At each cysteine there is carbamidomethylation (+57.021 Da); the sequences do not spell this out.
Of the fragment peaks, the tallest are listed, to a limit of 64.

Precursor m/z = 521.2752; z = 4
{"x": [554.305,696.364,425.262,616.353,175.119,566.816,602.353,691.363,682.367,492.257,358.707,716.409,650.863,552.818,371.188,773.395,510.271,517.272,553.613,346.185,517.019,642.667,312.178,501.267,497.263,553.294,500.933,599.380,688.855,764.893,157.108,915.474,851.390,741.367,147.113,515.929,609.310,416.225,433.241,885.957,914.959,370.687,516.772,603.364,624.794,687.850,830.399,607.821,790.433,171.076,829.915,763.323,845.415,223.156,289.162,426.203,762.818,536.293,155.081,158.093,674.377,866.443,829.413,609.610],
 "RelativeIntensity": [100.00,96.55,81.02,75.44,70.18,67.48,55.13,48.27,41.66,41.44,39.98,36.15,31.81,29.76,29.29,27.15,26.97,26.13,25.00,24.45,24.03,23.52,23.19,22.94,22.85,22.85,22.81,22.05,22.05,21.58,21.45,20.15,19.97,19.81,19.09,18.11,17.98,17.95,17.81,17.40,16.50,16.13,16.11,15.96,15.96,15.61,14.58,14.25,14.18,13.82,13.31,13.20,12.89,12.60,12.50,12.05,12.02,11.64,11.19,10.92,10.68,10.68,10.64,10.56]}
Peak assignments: y1 at 175.119, y2 at 312.178, y3 at 425.262, y4 at 554.305, y5 at 691.363, y5 2+ at 346.185, y6 at 851.390, y6 2+ at 426.203, y10 2+ at 609.310, y15 2+ at 866.443, y16 2+ at 914.959, y17 3+ at 642.667, b8 2+ at 433.241, b8 3+ at 289.162, b10 2+ at 510.271, b11 2+ at 566.816, b12 2+ at 616.353, b13 2+ at 696.364, b14 2+ at 764.893, b15 2+ at 829.413, b16 2+ at 885.957, y1-H2O at 157.108, y1-NH3 at 158.093, y4-H2O at 536.293, b5-NH3 at 492.257, b10-H2O 2+ at 501.267, b13-NH3 2+ at 687.850, prec-H2O 4+ at 516.772, prec-NH3 4+ at 517.019, internal-PG at 155.081, prec-NH3 4+ isotope at 517.272, b15 2+ isotope at 829.915
Peptide: RPPGTAERPGLVCHELHR, 99%
Modified residues: only the fixed ones | Formula: C88H144N32O25S | Calculated monoisotopic mass: 2081.0701 Da | Precursor mass error: +0.8 ppm | Matched intensity: 59% | Cleavages seen: 12 of 17 | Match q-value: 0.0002 | Organism: Homo sapiens | Precursor neutral mass: 2081.072 Da

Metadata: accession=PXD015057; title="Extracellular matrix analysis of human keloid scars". The sample was obtained from Homo sapiens. Recorded for this sample: material: dermis (de-epithelialized skin); extract: 0.5 M sodium chloride (loosely bound ECM fraction). Proteins were subjected to digestion with trypsin. MS instrument: Q Exactive.